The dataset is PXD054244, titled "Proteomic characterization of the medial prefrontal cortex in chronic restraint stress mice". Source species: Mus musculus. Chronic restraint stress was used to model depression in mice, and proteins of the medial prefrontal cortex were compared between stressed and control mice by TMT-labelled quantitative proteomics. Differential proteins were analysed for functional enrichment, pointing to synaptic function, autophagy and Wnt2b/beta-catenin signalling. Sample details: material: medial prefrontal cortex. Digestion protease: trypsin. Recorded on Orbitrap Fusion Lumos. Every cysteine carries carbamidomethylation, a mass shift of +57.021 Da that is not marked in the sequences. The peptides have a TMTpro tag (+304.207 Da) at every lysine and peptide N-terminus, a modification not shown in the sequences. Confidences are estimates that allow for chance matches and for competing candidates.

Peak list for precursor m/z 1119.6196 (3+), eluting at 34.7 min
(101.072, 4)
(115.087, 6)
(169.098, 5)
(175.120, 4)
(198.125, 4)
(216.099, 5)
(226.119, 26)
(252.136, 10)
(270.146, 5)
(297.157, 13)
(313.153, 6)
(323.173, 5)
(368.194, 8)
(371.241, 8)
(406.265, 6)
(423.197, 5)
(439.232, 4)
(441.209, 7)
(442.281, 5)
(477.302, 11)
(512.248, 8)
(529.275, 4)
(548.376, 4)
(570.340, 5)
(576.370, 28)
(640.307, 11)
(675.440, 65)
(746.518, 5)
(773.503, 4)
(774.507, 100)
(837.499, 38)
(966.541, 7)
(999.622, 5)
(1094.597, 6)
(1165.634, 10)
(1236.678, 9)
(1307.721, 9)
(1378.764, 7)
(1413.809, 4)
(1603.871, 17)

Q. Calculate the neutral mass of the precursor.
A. 3355.837 Da, from (m/z − 1.00728) × 3.

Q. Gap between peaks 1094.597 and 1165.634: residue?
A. The spacing of 71.037 matches alanine (A), whose residue mass is 71.037.

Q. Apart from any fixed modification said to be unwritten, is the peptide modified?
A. No, nothing to report.

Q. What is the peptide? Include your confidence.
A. TAVVVPQSQAQPATAPQAAAAQEPGIQAPVR
Confidence: 99%
Next best: none found

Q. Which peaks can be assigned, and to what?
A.
101.07	immonium Q
169.10	internal PA
175.12	y_1
198.13	internal PQ-CO
216.10	internal QS
226.12	internal PQ
252.14	internal PAT-H2O
270.15	internal PAT
297.16	internal AQP
313.15	internal PQS
368.19	internal AQPA
371.24	y_3
406.27	b_1
439.23	internal PQAAA
441.21	internal PQSQ
442.28	y_4
477.30	b_2
512.25	internal PQSQA
548.38	a_3
570.34	y_5
576.37	b_3
640.31	internal PQSQAQ
675.44	b_4
746.52	a_5
774.51	b_5
837.50	y_8
966.54	y_9
999.62	b_7
1094.60	y_10
1165.63	y_11
1236.68	y_12
1307.72	y_13
1378.76	y_14
1413.81	b_11
1603.87	y_16

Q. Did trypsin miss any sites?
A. Missed cleavages: none.